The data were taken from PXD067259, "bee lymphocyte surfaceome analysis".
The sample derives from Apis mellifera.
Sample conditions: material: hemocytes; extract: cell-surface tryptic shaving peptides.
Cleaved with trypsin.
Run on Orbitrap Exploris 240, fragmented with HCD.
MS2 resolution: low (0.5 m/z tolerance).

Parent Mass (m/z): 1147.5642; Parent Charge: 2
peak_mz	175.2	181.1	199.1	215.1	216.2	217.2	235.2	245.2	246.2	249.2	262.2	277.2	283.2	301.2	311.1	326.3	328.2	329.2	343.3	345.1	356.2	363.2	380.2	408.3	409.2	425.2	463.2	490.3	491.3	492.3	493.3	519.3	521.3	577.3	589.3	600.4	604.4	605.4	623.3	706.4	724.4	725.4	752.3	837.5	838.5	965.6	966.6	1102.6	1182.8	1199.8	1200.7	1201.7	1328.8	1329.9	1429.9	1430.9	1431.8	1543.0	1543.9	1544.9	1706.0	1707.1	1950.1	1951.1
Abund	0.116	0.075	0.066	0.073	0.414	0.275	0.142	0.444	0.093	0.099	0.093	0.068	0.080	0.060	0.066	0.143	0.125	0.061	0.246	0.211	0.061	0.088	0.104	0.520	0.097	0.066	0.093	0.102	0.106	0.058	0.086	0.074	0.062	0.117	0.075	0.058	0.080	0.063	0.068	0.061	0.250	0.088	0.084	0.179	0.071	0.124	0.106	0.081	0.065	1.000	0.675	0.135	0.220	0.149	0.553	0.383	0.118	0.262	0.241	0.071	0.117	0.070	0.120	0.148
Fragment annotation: 175.2 -> y1 +R, 343.3 -> y3 +PA, 490.3 -> y4 +F, 577.3 -> y5 +S, 837.5 -> y7 +IF, 965.6 -> y8 +Q, 1102.6 -> y9 +H, 1199.8 -> y10 +P, 600.4 -> y10²⁺, 1328.8 -> y11 +E, 1429.9 -> y12 +T, 1543.0 -> y13 +I, 1706.0 -> y14 +Y, 1950.1 -> y16 +PF, 216.2 -> b2 +SQ, 345.1 -> b3 +E, 589.3 -> b5 +PF, 752.3 -> b6 +Y, 966.6 -> b8 +IT, 326.3 -> y3-NH3, 1182.8 -> y10-NH3, 199.1 -> b2-NH3, 328.2 -> b3-NH3, 425.2 -> b4-NH3, 724.4 -> y6 or a6, 838.5 -> y7 M+1, 1200.7 -> y10 M+1, 1329.9 -> y11 M+1, 1430.9 -> y12 M+1, 1543.9 -> y13 M+1, 1707.1 -> y14 M+1, 1951.1 -> y16 M+1
Hits:
1. SQEPFYITEPHQIFSFPAR	99%
Modified residues: none
Formula: C108H152N26O30
Calculated monoisotopic mass: 2293.1168 Da
Share of listed intensity explained: 64%
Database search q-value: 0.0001
Protein: Hexamerin 110 (Hex110, A0A7M6UMR7)
Residues: 606-624
Neutral mass: 2293.114 Da